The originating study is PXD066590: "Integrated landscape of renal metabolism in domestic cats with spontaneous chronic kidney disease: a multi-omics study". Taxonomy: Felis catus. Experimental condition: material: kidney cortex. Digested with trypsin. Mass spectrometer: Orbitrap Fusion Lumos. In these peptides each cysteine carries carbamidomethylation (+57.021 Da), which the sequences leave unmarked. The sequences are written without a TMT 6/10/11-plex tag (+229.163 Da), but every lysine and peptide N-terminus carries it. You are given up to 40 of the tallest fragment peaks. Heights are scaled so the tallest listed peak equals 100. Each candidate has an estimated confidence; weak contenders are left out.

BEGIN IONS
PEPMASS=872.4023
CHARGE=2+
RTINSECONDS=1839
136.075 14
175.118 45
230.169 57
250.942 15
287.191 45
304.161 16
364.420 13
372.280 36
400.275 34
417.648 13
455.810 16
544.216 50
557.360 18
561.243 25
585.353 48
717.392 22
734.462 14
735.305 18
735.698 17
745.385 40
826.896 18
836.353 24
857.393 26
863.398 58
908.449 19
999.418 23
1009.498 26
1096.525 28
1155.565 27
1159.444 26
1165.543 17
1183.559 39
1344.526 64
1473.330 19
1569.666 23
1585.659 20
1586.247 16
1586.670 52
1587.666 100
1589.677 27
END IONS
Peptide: GIGQCYTSSPCER, probability 99%
Precursor error: -1.1 ppm | Matched intensity: 68% | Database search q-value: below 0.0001 | Order not shown by the fragments: G3-Q4, P10-C11
Ion assignments:
136.075 → immonium Y
175.118 → y1
230.169 → tag ion
287.191 → b1
304.161 → y2
372.280 → a2
400.275 → b2
544.216 → y4-17
557.360 → a4
561.243 → y4
585.353 → b4
717.392 → a5
735.305 → y6
745.385 → b5
836.353 → y7
863.398 → prec-18^2+
908.449 → b6
999.418 → y8
1009.498 → b7
1096.525 → b8
1155.565 → a9
1159.444 → y9
1165.543 → b9-18
1183.559 → b9
1344.526 → y11